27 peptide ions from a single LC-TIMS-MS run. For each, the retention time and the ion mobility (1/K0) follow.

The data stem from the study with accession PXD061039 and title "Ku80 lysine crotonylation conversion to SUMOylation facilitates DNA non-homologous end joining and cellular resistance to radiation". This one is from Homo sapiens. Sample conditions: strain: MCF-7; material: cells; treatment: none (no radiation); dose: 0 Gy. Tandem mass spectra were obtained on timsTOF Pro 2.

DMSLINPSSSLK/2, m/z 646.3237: 43.2 min, 1/K0 0.969
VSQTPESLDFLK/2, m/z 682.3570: 44.8 min, 1/K0 0.987
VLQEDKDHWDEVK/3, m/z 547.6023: 11.6 min, 1/K0 0.844
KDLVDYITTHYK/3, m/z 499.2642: 35.3 min, 1/K0 0.819
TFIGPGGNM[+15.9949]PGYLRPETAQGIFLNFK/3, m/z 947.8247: 69.8 min, 1/K0 1.029
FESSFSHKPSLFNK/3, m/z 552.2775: 21.9 min, 1/K0 0.811
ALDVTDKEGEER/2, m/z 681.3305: 7.0 min, 1/K0 1.008
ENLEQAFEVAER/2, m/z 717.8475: 44.1 min, 1/K0 0.992
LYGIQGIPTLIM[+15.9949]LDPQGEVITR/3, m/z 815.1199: 84.4 min, 1/K0 0.968
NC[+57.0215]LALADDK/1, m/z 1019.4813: 12.1 min, 1/K0 1.145
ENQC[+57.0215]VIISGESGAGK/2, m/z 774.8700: 14.8 min, 1/K0 1.012
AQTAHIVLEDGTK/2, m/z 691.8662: 10.8 min, 1/K0 1.005
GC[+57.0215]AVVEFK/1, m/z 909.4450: 15.7 min, 1/K0 1.152
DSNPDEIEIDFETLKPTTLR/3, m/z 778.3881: 66.4 min, 1/K0 0.997
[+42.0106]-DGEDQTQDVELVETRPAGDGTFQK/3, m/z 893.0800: 31.5 min, 1/K0 1.095
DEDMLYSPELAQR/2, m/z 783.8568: 42.6 min, 1/K0 1.045
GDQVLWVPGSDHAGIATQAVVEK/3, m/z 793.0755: 48.9 min, 1/K0 0.956
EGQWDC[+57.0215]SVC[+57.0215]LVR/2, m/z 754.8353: 37.6 min, 1/K0 1.030
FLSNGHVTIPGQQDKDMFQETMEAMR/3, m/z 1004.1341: 56.6 min, 1/K0 1.077
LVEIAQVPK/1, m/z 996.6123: 26.3 min, 1/K0 1.154
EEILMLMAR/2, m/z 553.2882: 53.6 min, 1/K0 0.898
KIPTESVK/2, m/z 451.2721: 0.3 min, 1/K0 0.816
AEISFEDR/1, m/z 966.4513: 16.2 min, 1/K0 1.188
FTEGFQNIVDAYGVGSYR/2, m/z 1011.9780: 65.1 min, 1/K0 1.179
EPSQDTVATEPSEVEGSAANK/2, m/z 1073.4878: 18.6 min, 1/K0 1.185
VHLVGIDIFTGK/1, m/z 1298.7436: 53.8 min, 1/K0 0.835
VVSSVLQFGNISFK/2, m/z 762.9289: 65.4 min, 1/K0 1.026